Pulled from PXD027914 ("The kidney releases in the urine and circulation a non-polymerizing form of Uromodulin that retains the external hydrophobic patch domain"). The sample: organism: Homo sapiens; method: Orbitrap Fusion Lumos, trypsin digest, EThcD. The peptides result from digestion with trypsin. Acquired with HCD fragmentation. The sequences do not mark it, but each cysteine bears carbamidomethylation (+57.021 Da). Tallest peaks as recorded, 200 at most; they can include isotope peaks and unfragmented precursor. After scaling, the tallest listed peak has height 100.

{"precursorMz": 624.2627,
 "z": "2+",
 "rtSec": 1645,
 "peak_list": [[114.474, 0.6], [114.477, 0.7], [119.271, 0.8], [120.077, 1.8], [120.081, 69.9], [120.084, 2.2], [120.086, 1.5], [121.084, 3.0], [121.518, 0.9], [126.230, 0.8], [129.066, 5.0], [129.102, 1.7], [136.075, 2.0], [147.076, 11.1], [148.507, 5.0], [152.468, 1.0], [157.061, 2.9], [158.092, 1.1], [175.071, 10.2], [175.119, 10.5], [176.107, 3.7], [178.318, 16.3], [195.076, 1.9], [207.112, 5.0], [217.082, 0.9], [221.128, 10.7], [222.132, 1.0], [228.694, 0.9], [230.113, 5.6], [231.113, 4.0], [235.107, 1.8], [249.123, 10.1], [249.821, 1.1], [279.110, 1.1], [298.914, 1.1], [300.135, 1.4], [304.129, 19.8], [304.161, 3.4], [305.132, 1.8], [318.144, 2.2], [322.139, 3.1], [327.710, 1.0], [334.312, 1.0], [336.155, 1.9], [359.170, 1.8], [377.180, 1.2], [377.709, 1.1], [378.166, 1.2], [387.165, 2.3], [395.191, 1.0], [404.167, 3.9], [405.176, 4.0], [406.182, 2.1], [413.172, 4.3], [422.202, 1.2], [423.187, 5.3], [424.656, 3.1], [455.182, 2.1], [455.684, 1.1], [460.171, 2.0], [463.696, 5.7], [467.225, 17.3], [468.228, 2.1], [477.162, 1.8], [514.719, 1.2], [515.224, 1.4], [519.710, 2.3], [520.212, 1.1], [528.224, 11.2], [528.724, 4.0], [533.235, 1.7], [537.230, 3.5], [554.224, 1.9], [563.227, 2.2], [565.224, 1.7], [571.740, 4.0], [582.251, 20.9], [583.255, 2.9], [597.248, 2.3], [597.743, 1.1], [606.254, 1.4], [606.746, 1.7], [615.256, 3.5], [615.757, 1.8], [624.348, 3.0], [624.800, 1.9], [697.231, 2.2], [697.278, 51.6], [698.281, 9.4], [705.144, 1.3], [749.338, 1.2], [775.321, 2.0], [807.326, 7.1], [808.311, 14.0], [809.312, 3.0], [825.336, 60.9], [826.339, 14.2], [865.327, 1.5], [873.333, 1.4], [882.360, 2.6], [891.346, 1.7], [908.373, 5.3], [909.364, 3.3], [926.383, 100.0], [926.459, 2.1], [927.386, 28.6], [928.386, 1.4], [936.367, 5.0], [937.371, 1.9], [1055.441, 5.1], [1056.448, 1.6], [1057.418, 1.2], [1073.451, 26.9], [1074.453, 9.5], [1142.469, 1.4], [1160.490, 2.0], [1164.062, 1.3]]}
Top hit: SSFTQDDYER, 99%
Mass error: +0.5 ppm | Intensity explained: 85% | Bond coverage: 9 of 9 | Order not fixed by the main ion series: none
Fragment assignments: Imm-F at 120.08; Imm-F 13C at 121.08; Imm-Y at 136.08; a2 at 147.08; b2-H2O at 157.06; y1-NH3 at 158.09; b2 at 175.07; y1 at 175.12; internal-SF-CO at 207.11; internal-FT-CO at 221.13; internal-FT-CO 13C at 222.13; internal-TQ at 230.11; internal-FT-H2O at 231.11; internal-SF at 235.11; internal-FT at 249.12; b3-H2O at 304.13; y2 at 304.16; b3-H2O 13C at 305.13; internal-SFT-H2O at 318.14; b3 at 322.14; internal-SFT at 336.16; internal-FTQ-H2O at 359.17; internal-FTQ at 377.18; a4 at 395.19; y6-H2O++ at 404.17; b4-H2O at 405.18; b4-H2O 13C at 406.18; y6++ at 413.17; b4 at 423.19; y7-NH3++ at 455.18; y7-NH3++ 13C at 455.68; y7++ at 463.70; y3 at 467.23; y3 13C at 468.23; y8-H2O++ at 528.22; y8-H2O++ 13C at 528.72; b5-H2O at 533.24; y8++ at 537.23; y4-NH3 at 565.22; y9-H2O++ at 571.74; y4 at 582.25; y4 13C at 583.26; precursor-H2O++ at 615.26; precursor-H2O++ 13C at 615.76; y5 at 697.28; y5 13C at 698.28; y6-H2O at 807.33; y6-NH3 at 808.31; y6-NH3 13C at 809.31; y6 at 825.34; y6 13C at 826.34; y7-H2O at 908.37; y7-NH3 at 909.36; y7 at 926.38; y7 13C at 927.39; y7 13C2 at 928.39; y8-H2O at 1055.44; y8-H2O 13C at 1056.45; y8 at 1073.45; y8 13C at 1074.45; y9-H2O at 1142.47; y9 at 1160.49